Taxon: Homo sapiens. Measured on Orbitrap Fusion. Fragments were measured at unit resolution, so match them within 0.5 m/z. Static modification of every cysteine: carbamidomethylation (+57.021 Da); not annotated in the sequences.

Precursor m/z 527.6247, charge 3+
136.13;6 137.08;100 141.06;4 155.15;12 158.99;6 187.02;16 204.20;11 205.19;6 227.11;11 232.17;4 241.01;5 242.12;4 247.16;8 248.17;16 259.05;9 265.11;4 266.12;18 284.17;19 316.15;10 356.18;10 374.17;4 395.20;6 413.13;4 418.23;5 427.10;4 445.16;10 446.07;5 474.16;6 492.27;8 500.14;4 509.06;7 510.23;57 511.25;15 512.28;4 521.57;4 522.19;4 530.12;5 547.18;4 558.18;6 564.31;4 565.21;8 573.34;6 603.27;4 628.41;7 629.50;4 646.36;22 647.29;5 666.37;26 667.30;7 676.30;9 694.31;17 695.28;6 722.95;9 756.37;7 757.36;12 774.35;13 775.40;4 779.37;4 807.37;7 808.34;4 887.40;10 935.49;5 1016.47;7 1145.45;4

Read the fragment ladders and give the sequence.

Neutral mass 1579.852 Da (precursor m/z 527.6247, 3+).

Take water plus a proton (19.018) as the start and read the y series from the C-terminus:
y? 155.15: +136.13 = unidentified residues
y? 284.17: +129.02 = E
y? 413.13: +128.96 = E
y? 510.23: +97.10 = P
y? 646.36: +136.13 = unidentified residues
y? 774.35: +127.99 = K/Q
y? 887.40: +113.05 = L/I
y? 1016.47: +129.07 = E
Difference between MH+ and the last y ion: 564.39 = unidentified residues

The b ions, taken from the N-terminus, build up from a proton (1.007):
b? 565.21: +564.20 = unidentified residues
b? 694.31: +129.10 = E
b? 807.37: +113.06 = L/I
b? 935.49: +128.12 = K/Q

These steps get as far as {564.20}EL(K/Q){136.13}PEE{136.13}, leaving the gaps open. Leu and Ile weigh the same, so both are written L.

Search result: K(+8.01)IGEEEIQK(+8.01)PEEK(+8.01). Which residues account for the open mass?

K(+8.01)IGEE weighs 564.300, for the gap of 564.20.
K(+8.01) weighs 136.109, for the gap of 136.13.
K(+8.01) weighs 136.109, for the gap of 136.13.
Whole peptide: calculated 1579.852 Da, measured 1579.852.

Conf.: 99%
Fragment matches:
y_1-H2O: 137.08
y_1: 155.15
b_2-H2O: 232.17
y_6 3+: 259.05
y_2-H2O: 266.12
y_2: 284.17
y_3: 413.13
b_4-H2O: 418.23
y_4-H2O: 492.27
y_4: 510.23
y_4 isotope: 511.25
b_5-H2O: 547.18
y_9-H2O 2+: 564.31
b_5: 565.21
y_9 2+: 573.34
y_5-H2O: 628.41
y_5: 646.36
y_5 isotope: 647.29
y_11 2+: 666.37
b_6-H2O: 676.30
b_6: 694.31
b_6 isotope: 695.28
y_12 2+: 722.95
y_6-H2O: 756.37
y_6-NH3: 757.36
y_6: 774.35
y_6 isotope: 775.40
b_7: 807.37
b_7 isotope: 808.34
y_7: 887.40
b_8: 935.49
y_8: 1016.47